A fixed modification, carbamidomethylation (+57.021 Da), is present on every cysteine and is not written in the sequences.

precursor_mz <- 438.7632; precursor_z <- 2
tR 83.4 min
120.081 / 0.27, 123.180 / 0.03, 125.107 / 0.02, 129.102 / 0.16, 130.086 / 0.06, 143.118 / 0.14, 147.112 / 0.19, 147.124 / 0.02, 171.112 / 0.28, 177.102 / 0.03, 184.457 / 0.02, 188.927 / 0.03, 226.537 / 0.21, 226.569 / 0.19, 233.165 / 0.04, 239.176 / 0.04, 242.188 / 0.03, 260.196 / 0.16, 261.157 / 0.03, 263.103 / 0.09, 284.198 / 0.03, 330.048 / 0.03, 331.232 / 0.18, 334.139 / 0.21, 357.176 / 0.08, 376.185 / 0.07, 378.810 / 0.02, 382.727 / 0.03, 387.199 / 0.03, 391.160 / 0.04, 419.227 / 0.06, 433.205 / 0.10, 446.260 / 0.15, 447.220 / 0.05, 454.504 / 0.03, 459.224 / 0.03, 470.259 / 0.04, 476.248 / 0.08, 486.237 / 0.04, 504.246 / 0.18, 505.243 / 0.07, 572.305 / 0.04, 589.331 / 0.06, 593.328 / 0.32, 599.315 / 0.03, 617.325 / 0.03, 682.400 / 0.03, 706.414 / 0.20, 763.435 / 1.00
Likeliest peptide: IGLFDALK
Confidence: near certain, 99%
PTMs: none | Molecular formula: C42H69N9O11 | Precursor mass error: +0.2 ppm | Bond coverage: 7 of 7 | Source protein: Pyridoxal 5'-phosphate synthase subunit PdxT (pdxT, A0ABX5QT82) | Location: 58-65 | Neutral mass: 875.512 Da | Order not fixed by the main ion series: none
Fragment assignments:
y(7) 763.435
y(5) 593.328
b(2) 171.112
imm(F) 120.081
FDA internal 334.139
y(6) 706.414
y(1) 147.112
y(3) 331.232
y(2) 260.196
y(1)-H2O 129.102
y(4) 446.260
a(2) 143.118
GLFD internal 433.205
FD internal 263.103
LFD internal 376.185
y(1)-NH3 130.086
a(6) 589.331
LFDA internal 447.220
LF-CO internal 233.165
y(2)-H2O 242.188
b(6)-H2O 599.315
b(3) 284.198
b(6) 617.325
LF internal 261.157

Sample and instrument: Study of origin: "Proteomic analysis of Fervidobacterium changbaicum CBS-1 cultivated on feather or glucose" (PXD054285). The sample was obtained from Fervidobacterium changbaicum. Experimental condition: strain: CBS-1; genome: CP026721. Digestion of the proteins employed trypsin. The measurements were made on Orbitrap Exploris 480.